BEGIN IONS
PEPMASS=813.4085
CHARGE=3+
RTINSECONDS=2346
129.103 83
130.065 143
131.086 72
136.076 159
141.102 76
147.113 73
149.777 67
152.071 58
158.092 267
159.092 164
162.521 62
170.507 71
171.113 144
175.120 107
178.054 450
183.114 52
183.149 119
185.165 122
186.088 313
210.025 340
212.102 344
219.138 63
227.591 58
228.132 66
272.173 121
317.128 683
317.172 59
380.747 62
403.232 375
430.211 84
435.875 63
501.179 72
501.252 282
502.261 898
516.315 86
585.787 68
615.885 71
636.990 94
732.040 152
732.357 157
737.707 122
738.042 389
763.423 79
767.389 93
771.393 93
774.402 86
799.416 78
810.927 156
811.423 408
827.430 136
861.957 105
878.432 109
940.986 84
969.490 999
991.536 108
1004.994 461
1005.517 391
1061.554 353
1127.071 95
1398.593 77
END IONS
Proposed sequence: NAMLAPNVQLYSATHPIDPTER [good]
Mods: none; Formula: C106H168N30O34S; Precursor mass error: -1.0 ppm; Share of listed intensity explained: 50%; Cleavages seen: 8 of 21; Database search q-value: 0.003; Protein match: Putative acetyltransferase DDB_G0275913 (DDB_G0275913, Q552S7); Position in protein: 101-122; Observed mass: 2437.204 Da; Order not fixed by the main ion series: N1-A2, P6-V8, Q9-H15, P16-D18, P19-E21
Explained peaks: 136.076 = Y immonium, 158.092 = a2, 175.120 = y1, 186.088 = b2, 212.102 = int. PN, 228.132 = int. VQ, 317.128 = b3, 430.211 = b4, 501.252 = b5, 502.261 = y4, 811.423 = b8, 827.430 = y7, 969.490 = y17^2+, 1004.994 = y18^2+, 1061.554 = y19^2+, 1127.071 = y20^2+

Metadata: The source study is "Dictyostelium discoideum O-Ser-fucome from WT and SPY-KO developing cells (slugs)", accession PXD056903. The sample comes from Dictyostelium discoideum. Conditions of this sample: strain: AX3; genotype: wild type; treatment: immunoprecipitation with anti-O-Ser-fucose antibody; extract: anti-FOS immunoprecipitate. Protein cleavage by trypsin. Mass spectrometer: Q Exactive Plus. Fragmentation method: HCD.